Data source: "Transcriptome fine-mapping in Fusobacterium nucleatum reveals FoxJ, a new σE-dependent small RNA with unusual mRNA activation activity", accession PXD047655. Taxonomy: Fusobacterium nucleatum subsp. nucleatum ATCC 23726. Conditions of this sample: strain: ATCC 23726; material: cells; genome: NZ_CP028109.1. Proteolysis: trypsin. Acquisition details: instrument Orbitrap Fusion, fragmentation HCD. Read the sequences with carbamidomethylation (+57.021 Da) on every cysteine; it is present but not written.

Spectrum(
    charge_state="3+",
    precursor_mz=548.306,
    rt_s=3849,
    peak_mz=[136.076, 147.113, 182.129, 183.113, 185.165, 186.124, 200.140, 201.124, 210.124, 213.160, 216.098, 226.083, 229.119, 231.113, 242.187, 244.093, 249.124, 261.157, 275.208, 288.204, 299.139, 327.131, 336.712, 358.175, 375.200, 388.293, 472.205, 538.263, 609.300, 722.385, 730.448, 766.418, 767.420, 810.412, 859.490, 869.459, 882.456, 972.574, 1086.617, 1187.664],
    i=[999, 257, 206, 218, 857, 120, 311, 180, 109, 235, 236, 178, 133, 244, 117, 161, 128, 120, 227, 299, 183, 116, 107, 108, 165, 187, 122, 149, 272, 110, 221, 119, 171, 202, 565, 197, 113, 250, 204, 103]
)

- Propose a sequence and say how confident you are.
    IVENTNIEENVLKK - near certain

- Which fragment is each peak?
  a2+ (185.165); y7+ (859.490); y1+ (147.113); y8+ (972.574); b2+ (213.160); y2+ (275.208); y6+ (730.448); y9+ (1086.617); y3+ (388.293); EENV internal (472.205); y10+ (1187.664)
Further peaks fit a co-eluting peptide: QVFLAYNNK (2+, m/z 548.79): y2+ (261.157); b3+ (375.200); y4+ (538.263); y5+ (609.300); b6+ (722.385); y7+ (869.459)